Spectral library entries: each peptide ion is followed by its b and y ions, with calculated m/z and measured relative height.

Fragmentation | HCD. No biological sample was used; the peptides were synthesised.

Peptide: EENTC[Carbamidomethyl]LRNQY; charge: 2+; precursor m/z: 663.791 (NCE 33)
182.0812		0.19 (y1)
259.0925		0.29 (b2)
310.1397		0.07 (y2)
373.1354		0.08 (b3)
424.1827		0.04 (y3)
427.2029		0.05 (y6^2)
474.1831		0.04 (b4)
477.7267		0.02 (y7^2)
509.2245		0.04 (b8^2)
573.2538		0.04 (b9^2)
580.2838		0.75 (y4)
693.3679		0.65 (y5)
853.3985		1.00 (y6)
903.3989		0.14 (b7)
954.4462		0.68 (y7)
1017.4418		0.11 (b8)
1068.4891		0.79 (y8)
1145.5004		0.06 (b9)
1197.5317		0.03 (y9)

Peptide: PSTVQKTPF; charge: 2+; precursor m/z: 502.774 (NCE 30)
166.0863		0.43 (y1)
185.0921		0.19 (b2)
263.1390		1.00 (y2)
286.1397		0.07 (b3)
364.1867		0.13 (y3)
385.2082		0.06 (b4)
420.2347		0.04 (b8^2)
492.2816		0.07 (y4)
513.2667		0.08 (b5)
620.3402		0.12 (y5)
641.3617		0.12 (b6)
719.4086		0.06 (y6)
742.4094		0.27 (b7)
820.4564		0.06 (y7)
907.4883		0.11 (y8)

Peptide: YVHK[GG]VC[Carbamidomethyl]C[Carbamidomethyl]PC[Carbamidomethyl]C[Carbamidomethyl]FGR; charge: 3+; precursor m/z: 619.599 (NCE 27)
175.1190		0.06 (y1)
232.1404		0.05 (y2)
263.1390		0.08 (b2)
379.2088		0.08 (y3)
398.6651		0.39 (y6^2)
400.1979		0.13 (b3)
451.2211		0.11 (b6^2)
478.6804		0.08 (y7^2)
531.2364		0.17 (b7^2)
539.2395		0.21 (y4)
558.6957		0.05 (y8^2)
642.3358		0.05 (b4)
699.2701		0.19 (y5)
729.2989		0.08 (y10^2)
796.3229		1.00 (y6)
797.8284		0.34 (y11^2)
901.4349		0.10 (b6)
956.3535		0.12 (y7)
1061.4656		0.08 (b7)
1116.3842		0.10 (y8)

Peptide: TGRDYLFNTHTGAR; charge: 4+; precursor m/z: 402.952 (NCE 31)
158.0924		0.05 (b3^2)
159.0764		0.02 (b2)
175.1190		0.17 (y1)
215.6059		0.09 (b4^2)
246.1561		0.02 (y2)
271.1457		0.39 (y5^2)
297.1375		0.04 (b5^2)
301.8192		0.02 (y8^3)
303.1775		0.33 (y3)
315.1775		0.06 (b3)
321.6695		0.30 (y6^2)
353.6796		0.02 (b6^2)
378.6910		0.50 (y7^2)
404.2252		1.00 (y4)
430.2045		0.65 (b4)
452.2252		0.73 (y8^2)
455.2178		0.03 (b12^3)
484.2352		0.02 (b8^2)
503.2515		0.26 (y13^3)
508.7672		0.08 (y9^2)
541.2841		0.67 (y5)
593.2678		0.85 (b5)
642.3318		0.49 (y6)
706.3519		0.31 (b6)
756.3748		0.25 (y7)
903.4431		0.05 (y8)
967.4632		0.04 (b8)

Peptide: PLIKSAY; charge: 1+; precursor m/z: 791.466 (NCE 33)
182.0812		0.03 (y1)
211.1441		1.00 (b2)
324.2282		0.33 (b3)
340.1503		0.02 (y3)
452.3231		0.19 (b4)
468.2453		0.50 (y4)
539.3552		0.22 (b5)
581.3293		0.15 (y5)
610.3923		0.19 (b6)
694.4134		0.03 (y6)

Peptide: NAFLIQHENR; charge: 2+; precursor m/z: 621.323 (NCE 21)
175.1190		0.05 (y1)
186.0873		0.19 (b2)
289.1619		0.28 (y2)
333.1557		0.57 (b3)
418.2045		0.13 (y3)
446.2398		0.48 (b4)
455.2487		0.16 (y7^2)
528.7829		1.00 (y8^2)
555.2634		0.35 (y4)
559.3239		0.20 (b5)
564.3015		0.12 (y9^2)
683.3220		0.61 (y5)
687.3824		0.06 (b6)
796.4060		0.64 (y6)
824.4413		0.08 (b7)
909.4901		0.60 (y7)
953.4839		0.20 (b8)
1056.5585		0.21 (y8)
1067.5269		0.07 (b9)

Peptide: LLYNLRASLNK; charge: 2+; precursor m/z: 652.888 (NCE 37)
147.1128		0.31 (y1)
227.1754		0.44 (b2)
261.1557		0.30 (y2)
374.2398		0.05 (y3)
390.2387		0.03 (b3)
458.2722		0.02 (y8^2)
461.2718		0.05 (y4)
504.2816		0.04 (b4)
532.3090		0.07 (y5)
539.8038		0.17 (y9^2)
596.3458		0.13 (y10^2)
617.3657		0.02 (b5)
688.4100		0.11 (y6)
773.4669		0.10 (b6)
801.4941		0.13 (y7)
844.5040		0.02 (b7)
915.5370		0.43 (y8)
931.5359		0.25 (b8)
1044.6200		0.15 (b9)
1078.6003		1.00 (y9)
1158.6630		0.16 (b10)
1191.6844		0.17 (y10)

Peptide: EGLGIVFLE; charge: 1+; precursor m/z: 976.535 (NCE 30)
261.1445		0.49 (y2)
300.1554		0.17 (b3)
357.1768		1.00 (b4)
408.2129		0.20 (y3)
470.2609		0.93 (b5)
569.3293		0.41 (b6)
716.3978		0.30 (b7)